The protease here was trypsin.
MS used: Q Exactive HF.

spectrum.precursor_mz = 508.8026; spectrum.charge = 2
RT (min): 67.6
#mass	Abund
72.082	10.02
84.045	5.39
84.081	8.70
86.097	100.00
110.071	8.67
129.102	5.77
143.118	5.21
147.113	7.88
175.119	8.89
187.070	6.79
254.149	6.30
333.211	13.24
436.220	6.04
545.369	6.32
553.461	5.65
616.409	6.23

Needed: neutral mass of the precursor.
The neutral mass is 1015.591 Da, from (m/z − 1.00728) × 2.

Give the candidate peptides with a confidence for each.
EGLTAVISVK (very high)

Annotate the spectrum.
72.082 = V immonium, 84.045 = E-H2O immonium, 84.081 = K-NH3 immonium, 86.097 = L/I immonium, 129.102 = y1-H2O, 147.113 = y1, 187.070 = b2, 333.211 = y3, 545.369 = y5, 616.409 = y6